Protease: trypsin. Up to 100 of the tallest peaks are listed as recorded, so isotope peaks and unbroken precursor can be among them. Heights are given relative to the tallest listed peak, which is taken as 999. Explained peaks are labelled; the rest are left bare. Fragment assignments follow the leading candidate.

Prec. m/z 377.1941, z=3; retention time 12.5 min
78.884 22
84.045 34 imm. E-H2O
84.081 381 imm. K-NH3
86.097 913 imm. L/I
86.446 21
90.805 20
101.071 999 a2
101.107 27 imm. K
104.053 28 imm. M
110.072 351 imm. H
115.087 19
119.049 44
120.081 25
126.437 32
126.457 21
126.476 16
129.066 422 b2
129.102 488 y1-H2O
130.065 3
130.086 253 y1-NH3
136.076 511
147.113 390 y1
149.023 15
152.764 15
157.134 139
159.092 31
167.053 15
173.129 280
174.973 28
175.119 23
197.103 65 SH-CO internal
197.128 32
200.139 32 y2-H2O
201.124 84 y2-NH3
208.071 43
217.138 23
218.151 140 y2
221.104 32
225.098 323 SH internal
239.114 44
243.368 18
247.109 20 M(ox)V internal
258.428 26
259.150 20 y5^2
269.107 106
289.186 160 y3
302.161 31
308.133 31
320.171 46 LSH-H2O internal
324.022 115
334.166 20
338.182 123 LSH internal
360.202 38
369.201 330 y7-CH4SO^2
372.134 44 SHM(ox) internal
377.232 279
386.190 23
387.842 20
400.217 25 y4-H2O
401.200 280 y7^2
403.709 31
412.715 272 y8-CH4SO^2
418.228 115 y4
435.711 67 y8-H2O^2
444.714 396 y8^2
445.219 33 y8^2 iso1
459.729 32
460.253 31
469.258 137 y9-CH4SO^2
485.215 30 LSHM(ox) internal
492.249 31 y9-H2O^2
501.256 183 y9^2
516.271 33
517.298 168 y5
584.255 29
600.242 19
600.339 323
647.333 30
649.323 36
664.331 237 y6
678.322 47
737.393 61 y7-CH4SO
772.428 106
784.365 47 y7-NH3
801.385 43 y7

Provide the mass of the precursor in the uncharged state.
1128.560 Da, found by subtracting 1.00728 from the m/z and multiplying the difference by 3.

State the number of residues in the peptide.
Peptide length = 11 residues.

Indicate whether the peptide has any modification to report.
Yes, it bears oxidation on M6.

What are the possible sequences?
#1 GALSHM(ox)VEAAK - 0.99